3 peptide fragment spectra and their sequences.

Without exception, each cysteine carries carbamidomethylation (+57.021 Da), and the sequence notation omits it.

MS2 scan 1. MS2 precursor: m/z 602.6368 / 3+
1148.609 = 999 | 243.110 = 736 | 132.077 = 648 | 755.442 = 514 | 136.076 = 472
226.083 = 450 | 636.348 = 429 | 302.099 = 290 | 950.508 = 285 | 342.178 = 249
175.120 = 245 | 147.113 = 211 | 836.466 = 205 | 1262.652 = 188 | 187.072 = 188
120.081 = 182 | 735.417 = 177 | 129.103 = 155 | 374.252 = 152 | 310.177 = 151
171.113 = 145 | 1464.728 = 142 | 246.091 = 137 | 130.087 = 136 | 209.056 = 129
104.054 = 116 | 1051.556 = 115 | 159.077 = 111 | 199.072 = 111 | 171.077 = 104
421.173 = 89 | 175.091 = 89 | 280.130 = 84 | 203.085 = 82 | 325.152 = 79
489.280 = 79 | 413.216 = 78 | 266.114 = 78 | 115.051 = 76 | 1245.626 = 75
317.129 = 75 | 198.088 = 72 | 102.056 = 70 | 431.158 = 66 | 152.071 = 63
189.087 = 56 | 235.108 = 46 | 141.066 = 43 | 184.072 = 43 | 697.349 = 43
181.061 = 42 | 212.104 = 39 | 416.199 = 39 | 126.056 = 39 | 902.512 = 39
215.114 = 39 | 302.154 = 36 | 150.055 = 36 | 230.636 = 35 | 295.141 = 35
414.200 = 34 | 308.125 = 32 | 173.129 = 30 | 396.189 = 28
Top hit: NQVAMNPTNTVFDAKR (99%)
Modifications: none
Chemical formula: C76H124N24O25S
From protein: Heat shock cognate 71 kDa protein (Hspa8, P63017)
Species: Mus musculus
Annotated peaks:
y(1) +R 175.120
y(3) +AK 374.252
y(4) +D 489.280
y(5) +F 636.348
y(6) +V 735.417
y(7) +T 836.466
y(8) +N 950.508
y(9) +T 1051.556
y(10) +P 1148.609
y(11) +N 1262.652
y(12)++ +M 697.349
y(13) +A 1464.728
b(2) +NQ 243.110
b(3) +V 342.178
b(4) +A 413.216
y(11)-NH3 1245.626
b(2)-NH3 226.083
b(3)-NH3 325.152
b(4)-NH3 396.189
a(2) 215.114
int. DA-CO 159.077
int. VA 171.113
int. AM-CO 175.091
int. DA 187.072
int. AM 203.085
int. NP 212.104
int. MN 246.091
int. VAM 302.154
int. AMN 317.129
int. PTNT 414.200
int. VAMN 416.199
immonium M 104.054
immonium F 120.081

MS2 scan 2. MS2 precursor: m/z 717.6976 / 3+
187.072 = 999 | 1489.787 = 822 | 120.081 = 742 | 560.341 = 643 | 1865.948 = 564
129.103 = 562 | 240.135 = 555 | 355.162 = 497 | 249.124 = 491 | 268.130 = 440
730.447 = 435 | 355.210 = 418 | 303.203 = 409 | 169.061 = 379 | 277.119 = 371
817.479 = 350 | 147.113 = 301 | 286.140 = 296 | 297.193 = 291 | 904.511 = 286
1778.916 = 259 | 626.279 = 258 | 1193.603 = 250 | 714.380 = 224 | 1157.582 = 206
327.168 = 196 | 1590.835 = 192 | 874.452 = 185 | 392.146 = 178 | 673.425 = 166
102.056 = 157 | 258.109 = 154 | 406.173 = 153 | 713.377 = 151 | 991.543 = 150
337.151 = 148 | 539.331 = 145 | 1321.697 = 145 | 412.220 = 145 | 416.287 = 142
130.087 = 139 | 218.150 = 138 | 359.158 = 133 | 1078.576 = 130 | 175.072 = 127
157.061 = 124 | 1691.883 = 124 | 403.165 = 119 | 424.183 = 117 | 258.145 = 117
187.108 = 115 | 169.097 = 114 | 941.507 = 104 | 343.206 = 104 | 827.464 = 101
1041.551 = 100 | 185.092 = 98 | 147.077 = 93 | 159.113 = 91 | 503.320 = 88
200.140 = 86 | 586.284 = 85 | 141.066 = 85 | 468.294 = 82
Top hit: EGVSSTTPAKDSSSSGLGSIGVK (99%)
Modifications: none
Chemical formula: C88H151N25O37
From protein: Splicing factor, arginine/serine-rich 19 (Scaf1, Q5U4C3)
Species: Mus musculus
Annotated peaks:
y(1) +K 147.113
y(3) +GV 303.203
y(4) +I 416.287
y(5) +S 503.320
y(6) +G 560.341
y(7) +L 673.425
y(8) +G 730.447
y(9) +S 817.479
y(10) +S 904.511
y(11) +S 991.543
y(12) +S 1078.576
y(13) +D 1193.603
y(14) +K 1321.697
y(16) +PA 1489.787
y(17) +T 1590.835
y(18) +T 1691.883
y(19) +S 1778.916
y(20) +S 1865.948
b(2) +EG 187.072
b(3) +V 286.140
y(1)-H2O 129.103
y(1)-NH3 130.087
b(2)-H2O 169.061
b(3)-H2O 268.130
b(4)-H2O 355.162
a(1) 102.056
a(3) 258.145
int. SS-CO 147.077
int. SS-H2O 157.061
int. VS-CO 159.113
int. PA 169.097
int. SS 175.072
int. VS 187.108
int. AK 200.140
int. PAK 297.193
int. PAKD 412.220
int. PAKDSS 586.284

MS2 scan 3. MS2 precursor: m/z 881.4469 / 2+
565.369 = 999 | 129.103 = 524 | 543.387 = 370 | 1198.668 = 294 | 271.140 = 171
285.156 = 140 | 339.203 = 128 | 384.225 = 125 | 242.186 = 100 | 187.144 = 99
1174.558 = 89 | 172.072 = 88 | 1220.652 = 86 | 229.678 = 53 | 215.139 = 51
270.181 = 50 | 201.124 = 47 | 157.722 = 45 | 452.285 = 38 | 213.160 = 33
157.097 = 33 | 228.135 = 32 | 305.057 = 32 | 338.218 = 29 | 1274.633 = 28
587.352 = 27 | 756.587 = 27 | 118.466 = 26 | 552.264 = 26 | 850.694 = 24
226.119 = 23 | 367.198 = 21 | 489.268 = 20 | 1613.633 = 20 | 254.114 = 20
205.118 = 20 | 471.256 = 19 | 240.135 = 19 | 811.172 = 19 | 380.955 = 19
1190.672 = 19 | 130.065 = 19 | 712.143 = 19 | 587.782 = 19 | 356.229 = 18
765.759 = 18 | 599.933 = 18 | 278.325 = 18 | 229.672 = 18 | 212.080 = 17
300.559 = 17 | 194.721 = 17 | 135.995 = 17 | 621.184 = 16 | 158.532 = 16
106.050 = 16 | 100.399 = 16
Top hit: TLKEDSTQEAAVLNGVS (85%)
Modifications: none
Chemical formula: C73H124N20O30
From protein: RNA-binding protein FXR1 (Fxr1, Q61584)
Species: Mus musculus
Annotated peaks:
y(1) +S 106.050
y(2) +V 205.118
y(5) +LNG 489.268
b(2) +TL 215.139
b(10)++ 552.264
b(11) +A 1174.558
b(11)++ 587.782
y(5)-H2O 471.256
a(2) 187.144

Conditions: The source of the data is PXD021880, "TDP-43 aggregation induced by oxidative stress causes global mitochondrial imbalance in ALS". Taxonomy: Mus musculus. Proteins were digested with trypsin. The peptides were measured on Q Exactive HF. Fragment m/z values are singly charged equivalents where a charge could be assigned, and as recorded otherwise.